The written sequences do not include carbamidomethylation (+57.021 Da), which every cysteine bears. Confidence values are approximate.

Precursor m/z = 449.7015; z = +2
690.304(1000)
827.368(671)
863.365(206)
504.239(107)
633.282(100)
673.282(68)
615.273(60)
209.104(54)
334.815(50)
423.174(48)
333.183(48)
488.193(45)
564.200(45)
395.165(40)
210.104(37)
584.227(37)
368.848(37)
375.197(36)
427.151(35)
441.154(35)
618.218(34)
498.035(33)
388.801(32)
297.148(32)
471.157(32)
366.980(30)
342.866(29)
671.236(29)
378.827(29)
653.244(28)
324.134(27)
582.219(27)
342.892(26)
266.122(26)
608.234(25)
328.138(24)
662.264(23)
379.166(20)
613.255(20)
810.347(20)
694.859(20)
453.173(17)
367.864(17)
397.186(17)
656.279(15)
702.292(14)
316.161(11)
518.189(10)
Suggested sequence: AHDADVDR
Estimated confidence: 70%
Alternative assignments: none of these [30%]
Precursor neutral mass: 897.388 Da
Marked peaks:
690.304 → y6
827.368 → y7
504.239 → y4
673.282 → y6-NH3
209.104 → b2
395.165 → b4
324.134 → b3
810.347 → y7-NH3

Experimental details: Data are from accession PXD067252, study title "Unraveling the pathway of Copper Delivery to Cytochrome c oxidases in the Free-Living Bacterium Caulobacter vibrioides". The analysed material came from Caulobacter vibrioides NA1000. The protein sample was treated with trypsin for digestion. Acquired on timsTOF Pro.